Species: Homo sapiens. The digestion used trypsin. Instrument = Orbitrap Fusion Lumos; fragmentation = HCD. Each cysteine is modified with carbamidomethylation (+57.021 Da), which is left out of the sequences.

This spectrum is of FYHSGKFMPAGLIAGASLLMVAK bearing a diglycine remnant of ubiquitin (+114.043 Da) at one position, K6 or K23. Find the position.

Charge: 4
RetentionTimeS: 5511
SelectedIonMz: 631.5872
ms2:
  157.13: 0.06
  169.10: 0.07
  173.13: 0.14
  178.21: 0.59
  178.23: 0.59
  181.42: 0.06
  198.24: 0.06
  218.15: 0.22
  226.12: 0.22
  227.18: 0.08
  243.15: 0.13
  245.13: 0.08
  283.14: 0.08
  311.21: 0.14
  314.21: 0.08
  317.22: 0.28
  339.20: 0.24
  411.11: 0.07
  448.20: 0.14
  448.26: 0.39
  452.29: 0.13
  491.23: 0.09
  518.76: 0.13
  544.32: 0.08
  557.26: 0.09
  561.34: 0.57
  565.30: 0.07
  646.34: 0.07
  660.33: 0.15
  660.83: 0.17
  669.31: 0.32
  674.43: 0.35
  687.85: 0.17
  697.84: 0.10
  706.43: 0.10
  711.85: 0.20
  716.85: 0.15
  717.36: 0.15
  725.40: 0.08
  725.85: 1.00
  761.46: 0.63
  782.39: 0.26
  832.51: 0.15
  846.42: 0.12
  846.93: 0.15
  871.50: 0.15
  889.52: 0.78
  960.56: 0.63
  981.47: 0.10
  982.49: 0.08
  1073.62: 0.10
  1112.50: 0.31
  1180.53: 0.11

Assigned site K6: FYHSGK[GG]FMPAGLIAGASLLMVAK. A fit to b12 2+ at 725.85, y7 at 761.46 and y9 at 889.52 is obtained with K6 and not with K23.

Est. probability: 0.99
Assignments:
169.10 internal PA
218.15 y2
226.12 internal PAG
227.18 internal LI
245.13 internal LM
283.14 a2
314.21 internal SLL
317.22 y3
339.20 internal PAGL
448.20 b3
448.26 y4
452.29 internal PAGLI
491.23 b7 2+
544.32 y5-NH3
561.34 y5
669.31 b11 2+
674.43 y6
706.43 y15 2+
716.85 b12-H2O 2+
725.85 b12 2+
761.46 y7
782.39 b13 2+
832.51 y8
846.42 b15 2+
846.93 b15 2+ 13C
871.50 y9-H2O
889.52 y9
960.56 y10
981.47 b7
1073.62 y11
1112.50 b8